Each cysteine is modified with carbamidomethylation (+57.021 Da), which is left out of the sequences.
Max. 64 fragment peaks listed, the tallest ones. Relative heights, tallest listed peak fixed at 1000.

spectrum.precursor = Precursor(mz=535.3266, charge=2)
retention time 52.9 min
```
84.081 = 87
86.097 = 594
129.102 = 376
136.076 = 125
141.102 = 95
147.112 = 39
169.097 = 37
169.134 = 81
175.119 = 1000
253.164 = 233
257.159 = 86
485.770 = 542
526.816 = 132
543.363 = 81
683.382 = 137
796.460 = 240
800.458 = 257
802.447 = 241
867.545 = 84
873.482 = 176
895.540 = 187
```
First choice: LREQGVIVR [very high]
Elemental formula: C46H84N16O13 | Calculated monoisotopic mass: 1068.6404 Da | Matched intensity: 63% | Backbone bonds with an ion: 5 of 8 | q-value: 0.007 | Source protein: Histidinol-phosphate aminotransferase (hisC, Q88P86) | Protein positions: 311-319 | Measured neutral mass: 1068.639 Da | Residues whose order the peaks leave open: L1-R2, E3-Q4, G5-V6
Matched peaks: 86.097 = immonium L/I, 175.119 = y1, 253.164 = b2-NH3, 257.159 = y2-NH3, 526.816 = parent-NH3++, 543.363 = y5, 683.382 = b6, 796.460 = b7, 800.458 = y7, 867.545 = a8, 895.540 = b8

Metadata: Organism(s): Pseudomonas putida KT2440. Recorded for this sample: strain: PaW85 (KT2440 isogenic); material: whole cells; genotype: wild type; medium: M9 glucose + casamino acids; time: mid-log phase. Peptides were generated by digestion with trypsin. The instrument was LTQ Orbitrap XL.